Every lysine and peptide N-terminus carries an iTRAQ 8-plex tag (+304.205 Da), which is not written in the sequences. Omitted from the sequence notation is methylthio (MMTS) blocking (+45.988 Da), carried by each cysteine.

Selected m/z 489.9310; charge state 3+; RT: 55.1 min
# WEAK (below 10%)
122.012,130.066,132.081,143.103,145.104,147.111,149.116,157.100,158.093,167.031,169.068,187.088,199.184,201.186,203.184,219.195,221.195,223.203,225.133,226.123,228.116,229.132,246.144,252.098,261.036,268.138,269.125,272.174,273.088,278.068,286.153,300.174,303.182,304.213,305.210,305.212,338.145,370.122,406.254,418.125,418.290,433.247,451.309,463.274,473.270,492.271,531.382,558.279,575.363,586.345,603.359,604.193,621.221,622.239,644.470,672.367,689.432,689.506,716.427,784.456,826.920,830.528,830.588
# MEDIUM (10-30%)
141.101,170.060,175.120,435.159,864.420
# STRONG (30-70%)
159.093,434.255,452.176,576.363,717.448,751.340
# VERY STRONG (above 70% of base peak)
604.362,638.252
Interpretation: EGLLLWCQR (near certain)
Modified residues: only the fixed ones
Chemical formula: C58[13C]7H106N17[15N]O16S2
Theoretical neutral mass: 1466.7681 Da
Error: +2.1 ppm
Share of listed intensity explained: 67%
Assignments: 158.093 y1-NH3, 159.093 immonium W, 175.120 y1, 272.174 int LW-CO, 286.153 y2-NH3, 300.174 int LW, 303.182 y2, 305.212 tag ion, 406.254 a1, 434.255 b1, 452.176 y3, 463.274 a2, 473.270 b2-H2O, 576.363 a3, 586.345 b3-H2O, 604.362 b3, 621.221 y4-NH3, 638.252 y4, 717.448 b4, 751.340 y5, 830.528 b5, 864.420 y6

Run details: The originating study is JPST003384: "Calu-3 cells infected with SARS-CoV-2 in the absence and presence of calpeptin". Derived from Homo sapiens. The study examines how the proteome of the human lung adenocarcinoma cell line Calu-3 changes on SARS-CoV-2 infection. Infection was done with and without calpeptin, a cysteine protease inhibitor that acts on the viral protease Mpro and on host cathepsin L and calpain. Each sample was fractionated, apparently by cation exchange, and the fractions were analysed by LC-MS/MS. Conditions of this sample: strain: Calu-3; material: cells. The proteins were cleaved with trypsin. The mass spectrometer used for acquisition was TripleTOF 5600.